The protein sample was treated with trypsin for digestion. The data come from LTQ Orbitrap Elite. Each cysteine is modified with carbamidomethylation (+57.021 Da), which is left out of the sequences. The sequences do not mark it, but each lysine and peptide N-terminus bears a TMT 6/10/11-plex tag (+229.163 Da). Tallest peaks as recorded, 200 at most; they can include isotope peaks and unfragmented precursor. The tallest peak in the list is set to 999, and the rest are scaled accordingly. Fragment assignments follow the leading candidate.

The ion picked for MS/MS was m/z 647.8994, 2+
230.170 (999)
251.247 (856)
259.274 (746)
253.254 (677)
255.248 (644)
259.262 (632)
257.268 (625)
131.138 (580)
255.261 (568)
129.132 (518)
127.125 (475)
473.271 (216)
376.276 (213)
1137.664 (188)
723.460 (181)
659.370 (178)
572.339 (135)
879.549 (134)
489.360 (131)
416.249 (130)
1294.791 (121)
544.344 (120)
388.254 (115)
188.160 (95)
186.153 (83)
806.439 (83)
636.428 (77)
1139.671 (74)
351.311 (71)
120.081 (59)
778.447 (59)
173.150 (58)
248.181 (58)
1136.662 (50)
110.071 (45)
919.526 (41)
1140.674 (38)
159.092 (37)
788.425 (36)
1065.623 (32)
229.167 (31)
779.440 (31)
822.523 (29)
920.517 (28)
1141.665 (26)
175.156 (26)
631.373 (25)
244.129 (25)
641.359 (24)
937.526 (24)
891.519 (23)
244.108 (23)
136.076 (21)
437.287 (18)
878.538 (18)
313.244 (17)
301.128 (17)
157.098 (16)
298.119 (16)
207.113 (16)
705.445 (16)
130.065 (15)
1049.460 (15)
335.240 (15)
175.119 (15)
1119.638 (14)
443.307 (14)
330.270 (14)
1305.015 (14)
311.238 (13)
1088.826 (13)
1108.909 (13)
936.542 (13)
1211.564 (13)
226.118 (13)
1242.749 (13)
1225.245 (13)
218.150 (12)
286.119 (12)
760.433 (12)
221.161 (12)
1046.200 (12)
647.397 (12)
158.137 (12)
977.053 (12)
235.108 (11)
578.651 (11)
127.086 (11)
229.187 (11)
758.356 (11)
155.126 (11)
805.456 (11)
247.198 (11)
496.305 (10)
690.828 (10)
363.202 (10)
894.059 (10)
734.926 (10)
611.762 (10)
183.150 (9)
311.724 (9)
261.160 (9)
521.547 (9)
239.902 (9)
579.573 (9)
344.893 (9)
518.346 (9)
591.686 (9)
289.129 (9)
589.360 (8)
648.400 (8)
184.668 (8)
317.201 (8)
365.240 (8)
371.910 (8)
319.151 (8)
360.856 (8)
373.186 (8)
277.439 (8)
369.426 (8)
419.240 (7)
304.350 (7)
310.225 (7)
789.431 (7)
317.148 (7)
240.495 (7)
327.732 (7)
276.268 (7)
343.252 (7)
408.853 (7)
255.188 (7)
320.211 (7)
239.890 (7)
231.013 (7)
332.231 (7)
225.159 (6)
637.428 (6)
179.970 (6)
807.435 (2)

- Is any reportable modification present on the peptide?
  None to report.

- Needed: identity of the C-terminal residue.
  Lysine (K)

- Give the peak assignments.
  120.081 imm. F | 127.125 reporter ion | 129.132 reporter ion | 131.138 reporter ion | 159.092 imm. W | 226.118 GVS-H2O internal | 230.170 tag ion | 244.129 GVS internal | 376.276 y1 | 388.254 a1 | 416.249 b1 | 473.271 b2 | 489.360 y2 | 544.344 a3 | 572.339 b3 | 631.373 a4 | 636.428 y3 | 637.428 y3 isotope | 641.359 b4-H2O | 659.370 b4 | 705.445 y4-H2O | 723.460 y4 | 778.447 a5 | 788.425 b5-H2O | 789.431 b5-H2O isotope | 806.439 b5 | 807.435 b5 isotope | 822.523 y5 | 879.549 y6 | 919.526 b6 | 1294.791 precursor

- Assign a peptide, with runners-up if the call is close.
  WGVSFLK
Estimated confidence: confident